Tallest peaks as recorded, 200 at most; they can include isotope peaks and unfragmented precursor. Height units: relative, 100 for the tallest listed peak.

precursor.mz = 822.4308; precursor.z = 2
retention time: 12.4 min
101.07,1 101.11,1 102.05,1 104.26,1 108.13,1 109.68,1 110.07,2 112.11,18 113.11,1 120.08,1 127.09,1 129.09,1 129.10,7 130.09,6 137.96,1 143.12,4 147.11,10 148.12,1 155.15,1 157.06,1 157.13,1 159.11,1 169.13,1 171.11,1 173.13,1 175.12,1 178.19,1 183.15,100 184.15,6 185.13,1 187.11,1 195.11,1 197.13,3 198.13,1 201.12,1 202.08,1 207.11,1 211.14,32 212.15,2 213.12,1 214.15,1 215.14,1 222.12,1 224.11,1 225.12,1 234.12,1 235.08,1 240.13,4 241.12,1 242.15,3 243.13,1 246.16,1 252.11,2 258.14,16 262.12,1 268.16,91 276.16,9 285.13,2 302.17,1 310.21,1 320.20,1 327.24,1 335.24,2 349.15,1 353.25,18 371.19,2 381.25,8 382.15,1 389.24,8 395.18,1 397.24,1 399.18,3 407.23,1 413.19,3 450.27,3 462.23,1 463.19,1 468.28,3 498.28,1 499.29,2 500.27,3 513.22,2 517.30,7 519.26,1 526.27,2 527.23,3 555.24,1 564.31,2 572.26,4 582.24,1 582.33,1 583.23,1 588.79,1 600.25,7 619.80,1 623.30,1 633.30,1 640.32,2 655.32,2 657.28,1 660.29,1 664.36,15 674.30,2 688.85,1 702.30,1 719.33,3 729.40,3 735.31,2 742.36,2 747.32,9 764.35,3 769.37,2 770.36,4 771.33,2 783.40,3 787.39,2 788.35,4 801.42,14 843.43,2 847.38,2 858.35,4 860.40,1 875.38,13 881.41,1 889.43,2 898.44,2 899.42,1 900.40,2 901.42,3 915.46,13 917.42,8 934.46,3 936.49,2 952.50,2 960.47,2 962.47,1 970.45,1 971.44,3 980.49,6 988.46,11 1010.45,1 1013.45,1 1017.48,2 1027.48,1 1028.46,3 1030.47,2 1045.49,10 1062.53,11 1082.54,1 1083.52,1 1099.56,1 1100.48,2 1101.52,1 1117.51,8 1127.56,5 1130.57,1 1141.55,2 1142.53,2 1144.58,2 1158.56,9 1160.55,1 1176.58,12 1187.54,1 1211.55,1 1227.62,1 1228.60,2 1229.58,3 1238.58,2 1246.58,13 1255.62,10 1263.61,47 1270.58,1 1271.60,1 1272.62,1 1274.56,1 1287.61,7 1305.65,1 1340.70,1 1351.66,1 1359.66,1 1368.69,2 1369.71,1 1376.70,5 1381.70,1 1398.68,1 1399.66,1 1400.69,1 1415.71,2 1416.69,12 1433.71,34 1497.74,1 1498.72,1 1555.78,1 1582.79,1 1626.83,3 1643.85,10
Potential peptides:
1) VPALM(+15.99)PAFSPMLPEK | possible
2) VPAM(+15.99)LPAFSPMLPEK | unlikely
These differ by one swap of neighbours.
Observed mass: 1642.847 Da
Marked peaks, taking the likeliest candidate: 101.11: imm K | 102.05: imm E | 120.08: imm F | 129.10: y1-H2O | 130.09: y1-NH3 | 147.11: y1 | 148.12: y1 M+1 | 169.13: a2 | 197.13: b2 | 198.13: b2 M+1 | 258.14: y2-H2O | 268.16: b3 | 276.16: y2 | 353.25: a4 | 381.25: b4 | 468.28: y4-H2O | 623.30: y11-H2O^2 | 688.85: y12^2 | 783.40: y7-H2O | 801.42: y7 | 843.43: b8 | 1099.56: y10-NH3 | 1130.57: a11 | 1158.56: b11 | 1246.58: y11-NH3 | 1263.61: y11 | 1340.70: a13 | 1359.66: y12-NH3 | 1368.69: b13 | 1369.71: b13 M+1 | 1376.70: y12 | 1497.74: b14 | 1643.85: precursor

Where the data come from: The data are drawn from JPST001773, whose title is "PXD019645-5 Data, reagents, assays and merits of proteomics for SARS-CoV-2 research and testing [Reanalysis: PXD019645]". Digestion protease: trypsin. The experiment used Orbitrap Fusion Lumos as its mass spectrometer.